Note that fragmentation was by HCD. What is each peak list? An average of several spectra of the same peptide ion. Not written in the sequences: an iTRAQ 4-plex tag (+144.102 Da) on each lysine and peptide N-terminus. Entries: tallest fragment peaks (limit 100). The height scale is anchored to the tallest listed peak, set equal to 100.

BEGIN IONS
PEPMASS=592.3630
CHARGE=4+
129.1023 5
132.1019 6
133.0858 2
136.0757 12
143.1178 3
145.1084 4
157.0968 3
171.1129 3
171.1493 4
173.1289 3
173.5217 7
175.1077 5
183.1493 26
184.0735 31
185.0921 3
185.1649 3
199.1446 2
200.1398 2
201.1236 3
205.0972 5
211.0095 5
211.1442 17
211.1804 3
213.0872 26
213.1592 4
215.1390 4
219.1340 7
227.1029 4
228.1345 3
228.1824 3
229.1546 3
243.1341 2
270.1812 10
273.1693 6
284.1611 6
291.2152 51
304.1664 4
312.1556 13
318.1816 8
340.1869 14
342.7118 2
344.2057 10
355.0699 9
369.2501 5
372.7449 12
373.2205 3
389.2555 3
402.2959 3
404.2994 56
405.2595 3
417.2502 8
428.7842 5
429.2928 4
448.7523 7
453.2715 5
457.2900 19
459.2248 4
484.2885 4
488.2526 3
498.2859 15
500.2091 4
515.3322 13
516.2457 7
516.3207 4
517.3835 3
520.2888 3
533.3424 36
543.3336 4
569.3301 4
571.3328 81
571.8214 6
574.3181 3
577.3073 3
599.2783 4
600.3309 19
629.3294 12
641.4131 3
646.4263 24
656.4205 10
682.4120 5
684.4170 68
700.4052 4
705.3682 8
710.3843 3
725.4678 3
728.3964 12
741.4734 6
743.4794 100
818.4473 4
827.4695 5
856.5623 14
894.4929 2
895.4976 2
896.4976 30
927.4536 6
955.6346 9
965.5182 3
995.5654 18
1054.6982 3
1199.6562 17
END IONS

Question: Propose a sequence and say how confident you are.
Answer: QALNLPDVFGLVVLPLELK (0.99)

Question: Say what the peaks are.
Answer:
- 143.1178: internal-GL-CO
- 145.1084: tag ion
- 171.1129: internal-GL
- 171.1493: internal-VV-CO
- 183.1493: internal-LP-CO
- 185.0921: internal-PD-CO
- 185.1649: internal-LV-CO
- 199.1446: internal-VV
- 200.1398: internal-LN-CO
- 205.0972: internal-FG
- 211.1442: internal-LP
- 213.0872: internal-PD
- 213.1592: internal-LV
- 215.1390: internal-LE-CO
- 228.1345: internal-LN
- 243.1341: internal-LE
- 270.1812: internal-GLV
- 273.1693: b1
- 291.2152: y1
- 304.1664: internal-VFG
- 312.1556: internal-PDV
- 318.1816: internal-FGL
- 340.1869: internal-PLE
- 344.2057: b2
- 369.2501: internal-GLVV
- 404.2994: y2
- 417.2502: internal-VFGL
- 428.7842: y6++
- 429.2928: a3
- 453.2715: internal-LPLE
- 457.2900: b3
- 459.2248: internal-PDVF
- 515.3322: y3-H2O
- 516.2457: internal-PDVFG
- 516.3207: y3-NH3
- 533.3424: y3
- 543.3336: a4
- 571.3328: b4
- 629.3294: internal-PDVFGL
- 646.4263: y4
- 656.4205: a5
- 684.4170: b5
- 725.4678: y5-H2O
- 743.4794: y5
- 856.5623: y6
- 896.4976: b7
- 955.6346: y7
- 995.5654: b8
- 1054.6982: y8
- 1199.6562: b10

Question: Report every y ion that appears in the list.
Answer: y1, y2, y3, y4, y5, y6, y7 and y8.

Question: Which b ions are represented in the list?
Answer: b1, b2, b3, b4, b5, b7, b8 and b10.

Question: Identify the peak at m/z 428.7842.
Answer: The identity of the m/z 428.7842 peak is y6++: the last 6 residues (LPLELK), charge 2+.